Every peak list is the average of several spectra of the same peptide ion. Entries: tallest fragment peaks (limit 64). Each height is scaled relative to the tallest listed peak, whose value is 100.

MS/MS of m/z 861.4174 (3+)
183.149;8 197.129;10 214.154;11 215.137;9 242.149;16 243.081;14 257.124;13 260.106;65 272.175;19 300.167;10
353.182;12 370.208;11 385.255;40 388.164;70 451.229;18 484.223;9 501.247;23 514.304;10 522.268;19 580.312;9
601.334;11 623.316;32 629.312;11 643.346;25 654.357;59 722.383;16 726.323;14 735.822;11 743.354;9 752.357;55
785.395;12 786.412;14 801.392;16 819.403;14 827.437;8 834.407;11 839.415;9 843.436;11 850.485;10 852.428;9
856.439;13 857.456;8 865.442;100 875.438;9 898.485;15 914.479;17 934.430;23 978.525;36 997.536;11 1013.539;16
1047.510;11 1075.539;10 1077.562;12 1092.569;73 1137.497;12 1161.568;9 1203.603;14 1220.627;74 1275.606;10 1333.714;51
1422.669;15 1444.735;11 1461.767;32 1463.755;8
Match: ATPHINAEMGDFADVVL(ox)MPGDPLR [highly likely]
Elemental formula: C112H176N30O36S2 | Calculated mass: 2581.2305 Da | Cleavages seen: 9 of 23 | Source protein: Purine nucleoside phosphorylase DeoD-type (deoD, P0ABP8) | Protein's organism: Escherichia coli | Stretches of unproven order: A1-A7, M9-D11, F12-D14, P19-D21, P22-R24
Annotated peaks:
* 385.255 = y3
* 654.357 = y6
* 785.395 = y7
* 914.479 = y8
* 1013.539 = y9
* 353.182 = b7^2
* 834.407 = b8
* 1137.497 = b11
* 735.822 = b14^2
* 242.149 = a3

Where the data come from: The sample was prepared from Escherichia coli. Tandem mass spectra were obtained by HCD.